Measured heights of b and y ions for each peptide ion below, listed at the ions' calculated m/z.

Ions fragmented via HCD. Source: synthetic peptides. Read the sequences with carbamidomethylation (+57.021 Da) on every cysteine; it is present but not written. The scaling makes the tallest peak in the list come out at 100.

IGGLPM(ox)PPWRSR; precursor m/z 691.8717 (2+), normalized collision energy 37
BEGIN PEAKS
171.113 <22%> [b2]
175.119 <45%> [y1]
228.134 <100%> [b3]
262.151 <10%> [y2]
341.218 <16%> [b4]
399.722 <48%> [y6²⁺]
438.271 <3%> [b5]
521.766 <14%> [y8²⁺]
635.330 <3%> [y11²⁺]
682.359 <4%> [b7]
701.384 <7%> [y5]
798.437 <33%> [y6]
1042.525 <6%> [y8]
END PEAKS

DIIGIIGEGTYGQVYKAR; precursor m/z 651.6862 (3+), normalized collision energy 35
BEGIN PEAKS
175.119 <19%> [y1]
229.118 <100%> [b2]
246.156 <19%> [y2]
269.161 <1%> [y4²⁺]
318.695 <1%> [y5²⁺]
342.202 <18%> [b3]
374.251 <17%> [y3]
382.724 <1%> [y6²⁺]
399.224 <60%> [b4]
411.235 <6%> [y7²⁺]
492.767 <12%> [y8²⁺]
512.308 <11%> [b5]
537.314 <24%> [y4]
543.291 <8%> [y9²⁺]
571.801 <31%> [y10²⁺]
636.323 <8%> [y11²⁺]
636.383 <9%> [y5]
664.833 <71%> [y12²⁺]
721.375 <62%> [y13²⁺]
764.441 <7%> [y6]
777.917 <6%> [y14²⁺]
806.428 <33%> [y15²⁺]
821.463 <33%> [y7]
862.970 <11%> [y16²⁺]
984.526 <20%> [y8]
1085.574 <6%> [y9]
1142.595 <16%> [y10]
1271.638 <1%> [y11]
1328.659 <1%> [y12]
END PEAKS

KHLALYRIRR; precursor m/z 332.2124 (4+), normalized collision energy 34
BEGIN PEAKS
175.119 <100%> [y1]
222.656 <3%> [y3²⁺]
266.161 <4%> [b2]
292.856 <2%> [y6³⁺]
316.535 <5%> [y7³⁺]
331.220 <2%> [y2]
332.543 <4%> [b8³⁺]
354.229 <15%> [y8³⁺]
379.245 <4%> [b3]
382.238 <5%> [y5²⁺]
399.916 <26%> [y9³⁺]
438.780 <11%> [y6²⁺]
474.299 <62%> [y7²⁺]
530.841 <35%> [y8²⁺]
END PEAKS

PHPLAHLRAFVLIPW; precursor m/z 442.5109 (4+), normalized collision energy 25
BEGIN PEAKS
205.097 <9%> [y1]
235.119 <27%> [b2]
302.150 <50%> [y2]
327.180 <1%> [b6²⁺]
332.172 <1%> [b3]
380.886 <2%> [b10³⁺]
413.908 <11%> [b11³⁺]
415.234 <1%> [y3]
445.256 <1%> [b4]
451.603 <12%> [b12³⁺]
461.772 <1%> [b8²⁺]
489.298 <1%> [b13³⁺]
497.291 <1%> [b9²⁺]
516.293 <1%> [b5]
557.328 <1%> [y14³⁺]
557.842 <1%> [y9²⁺]
570.825 <9%> [b10²⁺]
620.359 <65%> [b11²⁺]
676.901 <100%> [b12²⁺]
733.443 <6%> [b13²⁺]
766.436 <1%> [b7]
1239.711 <1%> [b11]
END PEAKS